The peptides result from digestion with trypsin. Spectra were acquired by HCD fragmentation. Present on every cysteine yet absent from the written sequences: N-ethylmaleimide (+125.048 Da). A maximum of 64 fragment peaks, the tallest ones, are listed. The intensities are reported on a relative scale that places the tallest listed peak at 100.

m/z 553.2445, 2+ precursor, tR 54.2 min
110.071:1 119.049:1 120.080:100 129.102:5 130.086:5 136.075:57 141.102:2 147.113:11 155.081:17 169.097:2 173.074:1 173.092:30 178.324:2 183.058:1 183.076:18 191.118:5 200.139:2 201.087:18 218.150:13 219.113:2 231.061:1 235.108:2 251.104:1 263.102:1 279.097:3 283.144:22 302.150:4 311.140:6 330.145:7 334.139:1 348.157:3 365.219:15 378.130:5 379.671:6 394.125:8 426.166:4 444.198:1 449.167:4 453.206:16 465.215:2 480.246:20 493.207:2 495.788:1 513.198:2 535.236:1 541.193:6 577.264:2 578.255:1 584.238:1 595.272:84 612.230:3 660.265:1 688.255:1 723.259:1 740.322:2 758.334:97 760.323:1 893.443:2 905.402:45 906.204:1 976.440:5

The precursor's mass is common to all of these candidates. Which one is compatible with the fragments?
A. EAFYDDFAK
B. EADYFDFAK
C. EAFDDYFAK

Final answer: A, EAFYDDFAK. Series b and y, matched ions: 12 for A, 8 for B and 10 for C.

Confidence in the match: very high
Fragment ions: 120.08 Imm-F; 129.10 y1-H2O+; 130.09 y1-NH3+; 136.08 Imm-Y; 147.11 y1+; 173.09 a2+; 183.08 b2-H2O+; 191.12 int AF-CO; 200.14 y2-H2O+; 201.09 b2+; 218.15 y2+; 219.11 int AF; 231.06 int DD; 235.11 int DF-CO; 251.10 int YD-CO; 263.10 int DF; 279.10 int YD; 283.14 int FY-CO; 311.14 int FY; 330.15 b3-H2O+; 334.14 int DFA; 348.16 b3+; 365.22 y3+; 378.13 int DDF; 379.67 y6++; 394.13 int YDD; 426.17 int FYD; 444.20 y7-H2O++; 449.17 int DDFA; 453.21 y7++; 480.25 y4+; 493.21 b4-H2O+; 541.19 int FYDD; 577.26 y5-H2O+; 595.27 y5+; 723.26 b6-H2O+; 740.32 y6-H2O+; 758.33 y6+; 905.40 y7+; 976.44 y8+